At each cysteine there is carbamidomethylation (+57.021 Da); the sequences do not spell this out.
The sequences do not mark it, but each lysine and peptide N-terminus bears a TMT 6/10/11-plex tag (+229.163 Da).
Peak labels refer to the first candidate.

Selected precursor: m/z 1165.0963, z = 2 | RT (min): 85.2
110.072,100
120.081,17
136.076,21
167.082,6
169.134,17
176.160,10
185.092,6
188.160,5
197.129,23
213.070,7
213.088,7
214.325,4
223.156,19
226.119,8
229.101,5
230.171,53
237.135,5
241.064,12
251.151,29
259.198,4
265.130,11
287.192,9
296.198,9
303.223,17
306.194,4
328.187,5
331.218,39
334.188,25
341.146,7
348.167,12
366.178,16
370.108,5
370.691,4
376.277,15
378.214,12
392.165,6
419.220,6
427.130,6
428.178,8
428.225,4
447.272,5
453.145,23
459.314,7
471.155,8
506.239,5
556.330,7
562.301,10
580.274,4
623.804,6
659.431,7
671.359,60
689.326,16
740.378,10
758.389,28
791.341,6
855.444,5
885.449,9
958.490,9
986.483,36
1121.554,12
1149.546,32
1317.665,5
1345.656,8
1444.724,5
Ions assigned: y6 (689.33), y8 +PV (885.45), b1 +T (331.22), b3 +PQ (556.33), b4 +D (671.36), b5 +S (758.39), b6 +P (855.44), b7 +M (986.48), b8 +Y (1149.55), b10 +PV (1345.66), b11 +V (1444.72), b5-H2O (740.38), a1 (303.22), a7 (958.49), a8 (1121.55), a10 (1317.67), int(SP-H2O) (167.08), int(PV-CO) (169.13), int(SP) (185.09), int(PV) (197.13), int(HL-CO) (223.16), int(PQ) (226.12), int(PM) (229.10), int(VH) (237.14), int(HL) (251.15), int(PVV) (296.20), int(PVH) (334.19), int(PQD) (341.15), int(HLD) (366.18), int(PMY) (392.17), int(PQDS) (428.18), int(PVHL) (447.27), int(PVHLD) (562.30), imm H (110.07), imm F (120.08), imm Y (136.08), cleaved tag (230.17)
Possible identities:
  TPQDSPMYPVVPVHLDGTF, probability 99%
Molecular formula: C104[13C]4H162N23[15N]O31S; Calculated monoisotopic mass: 2328.1663 Da; Precursor mass error: +5.0 ppm; Bonds covered: 10 of 18; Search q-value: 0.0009; Precursor neutral mass: 2328.178 Da

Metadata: The sample material stems from Mus musculus. Sample conditions: material: skeletal muscle. Digestion was done with trypsin. Instrument for these spectra: Q Exactive HF.